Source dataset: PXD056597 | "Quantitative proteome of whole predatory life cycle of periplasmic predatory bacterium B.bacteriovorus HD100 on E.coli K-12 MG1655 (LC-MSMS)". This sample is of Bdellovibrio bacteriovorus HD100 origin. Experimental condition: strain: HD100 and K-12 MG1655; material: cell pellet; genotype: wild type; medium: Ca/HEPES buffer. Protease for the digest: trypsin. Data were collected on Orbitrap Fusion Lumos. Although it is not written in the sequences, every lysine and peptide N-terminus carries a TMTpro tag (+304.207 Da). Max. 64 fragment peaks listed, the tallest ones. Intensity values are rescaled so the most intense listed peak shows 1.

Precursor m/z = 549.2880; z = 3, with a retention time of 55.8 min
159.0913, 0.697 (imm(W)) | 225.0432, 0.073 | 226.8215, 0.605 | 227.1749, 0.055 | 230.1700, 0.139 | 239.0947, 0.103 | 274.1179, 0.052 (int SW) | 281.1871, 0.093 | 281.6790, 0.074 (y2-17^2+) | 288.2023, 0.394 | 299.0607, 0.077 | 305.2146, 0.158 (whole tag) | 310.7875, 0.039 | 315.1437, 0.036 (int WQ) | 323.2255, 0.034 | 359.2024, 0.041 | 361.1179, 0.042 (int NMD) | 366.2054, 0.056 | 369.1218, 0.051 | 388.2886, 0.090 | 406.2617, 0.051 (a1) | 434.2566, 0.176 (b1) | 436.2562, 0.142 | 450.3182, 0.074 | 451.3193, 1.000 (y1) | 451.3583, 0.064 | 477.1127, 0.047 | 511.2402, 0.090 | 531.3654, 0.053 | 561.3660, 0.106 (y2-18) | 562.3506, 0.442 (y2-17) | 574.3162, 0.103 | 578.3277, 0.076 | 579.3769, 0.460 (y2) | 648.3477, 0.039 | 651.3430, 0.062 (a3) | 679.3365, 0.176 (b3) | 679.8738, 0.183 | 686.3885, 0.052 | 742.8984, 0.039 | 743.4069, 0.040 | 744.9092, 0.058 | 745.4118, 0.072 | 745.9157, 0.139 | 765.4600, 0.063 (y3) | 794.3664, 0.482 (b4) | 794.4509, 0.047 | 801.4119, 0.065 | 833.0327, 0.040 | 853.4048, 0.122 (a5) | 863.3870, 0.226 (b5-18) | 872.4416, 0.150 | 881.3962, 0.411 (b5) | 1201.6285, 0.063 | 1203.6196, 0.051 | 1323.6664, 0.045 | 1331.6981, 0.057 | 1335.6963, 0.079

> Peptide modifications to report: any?
No, nothing to report.

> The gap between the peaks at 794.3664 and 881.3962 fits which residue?
The gap equals 87.0298 and corresponds to serine (S), which has a residue mass of 87.0320.

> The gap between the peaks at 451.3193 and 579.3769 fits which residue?
The gap equals 128.0576 and corresponds to glutamine (Q), which has a residue mass of 128.0586.

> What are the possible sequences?
ENMDSWQK, 99%

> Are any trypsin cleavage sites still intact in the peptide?
There are none.

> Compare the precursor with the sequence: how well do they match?
Error -0.3 ppm vs. calculated m/z 549.2882.

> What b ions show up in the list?
b1, b3, b4 and b5.